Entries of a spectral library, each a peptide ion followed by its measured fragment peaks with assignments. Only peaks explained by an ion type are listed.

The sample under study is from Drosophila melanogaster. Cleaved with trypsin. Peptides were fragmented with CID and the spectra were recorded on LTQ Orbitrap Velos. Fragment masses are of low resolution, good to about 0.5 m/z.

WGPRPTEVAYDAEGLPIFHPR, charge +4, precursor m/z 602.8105
384.0 61 y6²⁺
412.9 12 b7²⁺
462.4 30 b8²⁺
468.8 11 y8²⁺
472.5 13 y12³⁺
498.0 32 b9²⁺
533.5 28 y9²⁺
556.3 21 y4
569.0 49 y10²⁺
626.5 46 y11²⁺
637.0 35 b11²⁺
672.6 16 b12²⁺
708.1 100 y12²⁺
722.8 54 y19³⁺
736.8 11 b13²⁺
741.7 25 y20³⁺
743.5 48 y13²⁺
765.6 29 b14²⁺
766.5 87 y6
767.5 29 y6+i
824.4 20 b7
923.5 16 b8
994.5 15 b9
995.5 12 b9+i
Chance of being right: 99%

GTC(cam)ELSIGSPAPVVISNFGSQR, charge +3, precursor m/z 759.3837
447.3 29 y4
561.2 23 b5
594.4 36 y5
602.5 70 y11²⁺
630.2 19 b6-H2O
648.3 20 b6
686.6 100 y13²⁺
708.4 42 y6
730.0 94 y14²⁺
778.4 19 y7-NH3
795.4 96 y7
796.3 33 y7+i
800.3 16 b8-H2O
815.2 52 y16²⁺
818.4 18 b8
849.5 24 y17-H2O²⁺
858.6 71 y17²⁺
905.5 30 b9
906.7 21 b9+i
908.4 56 y8
909.4 30 y8+i
915.2 29 y18²⁺
944.1 23 b19²⁺
1007.5 38 y9
1008.5 17 y9+i
1203.6 33 y11
1204.6 30 y11+i
Chance of being right: 99%